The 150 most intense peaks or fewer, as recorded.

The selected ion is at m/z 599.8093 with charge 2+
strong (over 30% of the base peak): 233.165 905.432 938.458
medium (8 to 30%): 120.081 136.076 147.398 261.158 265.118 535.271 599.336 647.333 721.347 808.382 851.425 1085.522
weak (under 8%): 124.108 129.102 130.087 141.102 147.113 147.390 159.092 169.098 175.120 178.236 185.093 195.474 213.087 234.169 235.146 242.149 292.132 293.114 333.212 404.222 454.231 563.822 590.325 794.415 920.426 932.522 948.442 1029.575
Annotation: imm(F) at 120.081, y1-H2O at 129.102, y1-NH3 at 130.087, y1 at 147.113, a2 at 233.165, a2+i at 234.169, b2 at 261.158, y3 at 333.212, y6 at 647.333, y7 at 794.415, y8 at 851.425, y9 at 938.458, y10 at 1085.522
Likeliest peptide: IFSGFGEQSVK (0.99)
Formula: C55H83N13O17; Theoretical neutral mass: 1197.6030 Da; Cleavages seen: 7 of 10; Source protein: E3 SUMO-protein ligase RanBP2-like (LOC113492734, A0A7E5VD10); Protein's organism: Trichoplusia ni; Precursor neutral mass: 1197.604 Da; Termini: one end was not made by the enzyme

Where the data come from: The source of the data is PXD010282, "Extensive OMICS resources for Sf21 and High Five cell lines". Species listed for the study: Spodoptera frugiperda and Trichoplusia ni. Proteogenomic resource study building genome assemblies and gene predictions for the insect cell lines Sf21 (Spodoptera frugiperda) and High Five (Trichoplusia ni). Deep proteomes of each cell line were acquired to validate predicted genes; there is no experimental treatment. The sample: strain: High Five; material: cells; extract: tryptic peptides, high pH reversed-phase prefractionated; method: MaxQuant Andromeda peak list, HCD FTMS. The protein sample was treated with trypsin for digestion. Multiply charged fragments may be listed at their singly charged m/z, since the data were charge-deconvoluted.